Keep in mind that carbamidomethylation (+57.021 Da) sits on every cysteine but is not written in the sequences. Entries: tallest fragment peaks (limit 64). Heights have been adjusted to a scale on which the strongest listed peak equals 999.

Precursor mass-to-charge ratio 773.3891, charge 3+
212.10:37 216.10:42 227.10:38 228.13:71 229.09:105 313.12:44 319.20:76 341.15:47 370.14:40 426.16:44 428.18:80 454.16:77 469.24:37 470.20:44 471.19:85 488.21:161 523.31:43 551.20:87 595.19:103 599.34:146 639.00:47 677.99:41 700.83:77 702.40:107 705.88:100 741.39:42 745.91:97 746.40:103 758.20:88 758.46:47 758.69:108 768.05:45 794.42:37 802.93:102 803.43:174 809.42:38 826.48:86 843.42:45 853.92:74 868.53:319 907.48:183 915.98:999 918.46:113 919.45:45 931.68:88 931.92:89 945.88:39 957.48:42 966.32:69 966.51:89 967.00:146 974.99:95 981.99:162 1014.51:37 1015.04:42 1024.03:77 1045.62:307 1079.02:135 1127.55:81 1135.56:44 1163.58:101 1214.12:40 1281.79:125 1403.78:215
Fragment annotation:
319.20,y3 +ATK
1045.62,y9
523.31,y9++
1403.78,y12 +PNF
702.40,y12++
745.91,y13++ +S
802.93,y14++ +N
915.98,y16++ +PE
966.51,y17++ +T
488.21,b5
794.42,y14-NH3++
907.48,y16-NH3++
1014.51,y18-H2O++
370.14,b4-NH3
470.20,b5-H2O
471.19,b5-NH3
212.10,internal PN
216.10,internal NT
227.10,internal PE
229.09,internal NN
341.15,internal PEN
428.18,internal PENS
803.43,y14++ iso1
Sequence: SANNTPENSPNFPNFRVIATK
Chance of being right: 0.90
Other contenders: none found
Formula: C101H156N30O33 | Monoisotopic mass: 2317.1451 Da | Intensity explained: 48% | Bond coverage: 7 of 20 | Source protein: Bromodomain adjacent to zinc finger domain protein 1A (BAZ1A, Q9NRL2) | Organism: Homo sapiens | Observed mass: 2317.145 Da | Residues whose order the peaks leave open: S1-N4, P6-E7, P10-F12, P13-I18, A19-K21

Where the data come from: The sample originates from Homo sapiens. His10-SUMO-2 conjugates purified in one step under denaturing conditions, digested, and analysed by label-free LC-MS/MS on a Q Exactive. Experimental condition: strain: U2OS; treatment: untreated; time: 0 h; extract: His10-SUMO-2 conjugate purification (denaturing). Peptides were produced with trypsin as the protease. Fragmented using HCD.